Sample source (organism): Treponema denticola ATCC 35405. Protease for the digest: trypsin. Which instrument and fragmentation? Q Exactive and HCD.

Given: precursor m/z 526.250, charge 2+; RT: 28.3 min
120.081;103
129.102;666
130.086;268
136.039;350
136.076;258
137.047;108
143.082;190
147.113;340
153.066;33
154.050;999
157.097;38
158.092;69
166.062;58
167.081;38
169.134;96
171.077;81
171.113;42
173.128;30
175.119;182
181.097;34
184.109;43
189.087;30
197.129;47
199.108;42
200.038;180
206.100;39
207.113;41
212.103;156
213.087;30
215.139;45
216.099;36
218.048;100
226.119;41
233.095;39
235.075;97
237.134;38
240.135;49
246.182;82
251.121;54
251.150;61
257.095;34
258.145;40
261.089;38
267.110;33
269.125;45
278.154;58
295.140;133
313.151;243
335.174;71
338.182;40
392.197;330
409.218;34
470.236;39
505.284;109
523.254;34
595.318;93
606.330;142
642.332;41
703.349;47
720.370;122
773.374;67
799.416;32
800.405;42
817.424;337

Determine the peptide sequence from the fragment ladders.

The precursor appears at m/z 526.250 with charge 2+; its neutral mass is 1050.485 Da.

y ions, from the C-terminus, starting at water plus a proton (19.018):
y1 147.113: +128.095 = K
y2 278.154: +131.041 = M
y3 335.174: +57.020 = G
y4 392.197: +57.023 = G
y5 505.284: +113.087 = L/I
y6 606.330: +101.046 = T
y7 720.370: +114.040 = N
y8 817.424: +97.054 = P
Subtracting the last y ion from MH+: 234.07 = maybe M(+15.99) + S; order not shown

These singly charged ions give only part of the sequence: (234.07 Da)PNTLGGMK. Each L may be isoleucine.

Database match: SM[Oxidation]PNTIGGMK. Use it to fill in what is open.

234.07 Da is SM[Oxidation], whose residues add up to 234.067.
Whole peptide: calculated 1050.484 Da, measured 1050.485.

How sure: 99%
Peak identities:
* 147.113 = y1
* 278.154 = y2
* 335.174 = y3
* 392.197 = y4
* 505.284 = y5
* 606.330 = y6
* 720.370 = y7
* 817.424 = y8
* 409.218 = y8++
* 235.075 = b2
* 129.102 = y1-H2O
* 130.086 = y1-NH3
* 703.349 = y7-NH3
* 799.416 = y8-H2O
* 800.405 = y8-NH3
* 171.077 = b2-CH4SO
* 295.140 = int(PNT-H2O)
* 313.151 = int(PNT)